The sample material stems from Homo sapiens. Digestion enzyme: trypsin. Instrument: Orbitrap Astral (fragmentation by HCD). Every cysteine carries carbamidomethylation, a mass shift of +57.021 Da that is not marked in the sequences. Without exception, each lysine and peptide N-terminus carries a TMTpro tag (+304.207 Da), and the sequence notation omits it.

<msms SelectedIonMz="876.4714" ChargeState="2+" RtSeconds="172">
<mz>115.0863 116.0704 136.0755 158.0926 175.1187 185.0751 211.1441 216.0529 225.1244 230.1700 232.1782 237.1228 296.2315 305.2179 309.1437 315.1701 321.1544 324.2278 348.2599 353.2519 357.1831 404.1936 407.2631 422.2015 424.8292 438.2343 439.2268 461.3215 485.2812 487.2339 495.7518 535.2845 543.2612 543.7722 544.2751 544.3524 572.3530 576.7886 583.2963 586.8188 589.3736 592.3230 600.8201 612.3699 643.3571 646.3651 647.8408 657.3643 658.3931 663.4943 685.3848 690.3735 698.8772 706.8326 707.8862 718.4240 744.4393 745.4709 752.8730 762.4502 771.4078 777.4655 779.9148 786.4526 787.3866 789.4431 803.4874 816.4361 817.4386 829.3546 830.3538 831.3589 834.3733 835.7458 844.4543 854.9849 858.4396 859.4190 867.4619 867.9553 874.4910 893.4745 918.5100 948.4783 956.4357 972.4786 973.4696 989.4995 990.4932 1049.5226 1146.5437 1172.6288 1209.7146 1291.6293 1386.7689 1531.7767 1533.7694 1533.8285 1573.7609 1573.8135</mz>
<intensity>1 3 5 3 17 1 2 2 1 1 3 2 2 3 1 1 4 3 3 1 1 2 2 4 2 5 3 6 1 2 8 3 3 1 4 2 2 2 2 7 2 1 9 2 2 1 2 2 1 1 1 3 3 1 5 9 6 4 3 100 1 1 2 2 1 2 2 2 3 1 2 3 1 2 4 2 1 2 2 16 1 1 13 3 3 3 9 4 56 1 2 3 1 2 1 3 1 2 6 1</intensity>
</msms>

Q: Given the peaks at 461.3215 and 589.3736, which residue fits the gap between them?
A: The peaks are 128.0521 apart, matching glutamine (Q) with residue mass 128.0586.

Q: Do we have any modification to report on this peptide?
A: Negative.

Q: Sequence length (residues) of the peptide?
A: 12 residues in total.

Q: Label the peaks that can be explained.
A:
175.1187	y1 +R
439.2268	y3 +TY
762.4502	y6 +PLL
1049.5226	y9 +GDD
1291.6293	y11 +QN
461.3215	b1 +R
589.3736	b2 +Q
990.4932	b6
495.7518	b6^2+
544.2751	b7^2+ +P
600.8201	b8^2+ +L
657.3643	b9^2+ +L
707.8862	b10^2+ +T
158.0926	y1-17
321.1544	y2-17
422.2015	y3-17
535.2845	y4-17
744.4393	y6-18
1146.5437	y10-17
572.3530	b2-17
858.4396	b5-17
972.4786	b6-18
973.4696	b6-17
487.2339	b6-17^2+
698.8772	b10-18^2+
867.4619	precursor-18^2+
867.9553	precursor-17^2+
211.1441	int(PL)
324.2278	int(PLL)
136.0755	Y immonium

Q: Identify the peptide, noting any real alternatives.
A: RQNGDDPLLTYR (confidence 99%)

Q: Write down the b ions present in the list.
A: b1, b2, b6, b7, b8, b9 and b10.